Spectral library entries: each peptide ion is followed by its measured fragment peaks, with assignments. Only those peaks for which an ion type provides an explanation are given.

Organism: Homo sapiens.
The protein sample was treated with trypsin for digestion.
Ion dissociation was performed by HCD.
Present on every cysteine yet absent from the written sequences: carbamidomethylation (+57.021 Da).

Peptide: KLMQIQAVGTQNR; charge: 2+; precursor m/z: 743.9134
175.120, 323 (y1)
242.186, 108 (b2)
260.106, 119 (internal-MQ)
373.189, 157 (internal-LMQ)
484.261, 109 (b4-NH3)
518.266, 115 (y4)
575.291, 512 (y5)
674.361, 191 (y6)
734.906, 118 (p-H2O++)
735.400, 203 (p-NH3++)
873.453, 999 (y8)
986.546, 751 (y9)
1114.591, 445 (y10)
1228.634, 115 (y11-NH3)
1245.652, 591 (y11)
1358.723, 418 (y12)
ID confidence: very strong

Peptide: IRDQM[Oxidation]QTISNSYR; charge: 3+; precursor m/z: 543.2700
175.119, 273 (y1)
253.166, 47 (b2-NH3)
330.660, 49 (b5++)
385.219, 108 (b3)
425.213, 49 (y3)
436.209, 89 (b7-H2O++)
436.703, 87 (b7-NH3++)
513.275, 177 (b4)
539.257, 109 (y4)
626.291, 999 (y5)
660.316, 137 (b5)
739.372, 404 (y6)
788.375, 113 (b6)
840.422, 165 (y7)
889.415, 93 (b7)
ID confidence: very strong

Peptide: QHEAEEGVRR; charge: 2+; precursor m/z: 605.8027
110.072, 52 (H immonium)
112.088, 40 (R-NH3 immonium)
157.110, 19 (y1-H2O)
175.120, 203 (y1)
248.115, 72 (b2-H2O)
249.099, 155 (b2-NH3)
266.125, 42 (b2)
377.158, 23 (b3-H2O)
378.142, 52 (b3-NH3)
395.168, 40 (b3)
408.722, 38 (y7++)
449.180, 27 (b4-NH3)
473.243, 19 (y8++)
487.309, 38 (y4)
518.748, 30 (b9++)
541.772, 57 (y9++)
596.797, 590 (p-H2O++)
597.291, 999 (p-NH3++)
616.351, 27 (y5)
728.370, 19 (y6-NH3)
799.410, 32 (y7-NH3)
816.435, 37 (y7)
928.454, 42 (y8-NH3)
945.476, 42 (y8)
1036.486, 41 (b9)
ID confidence: very strong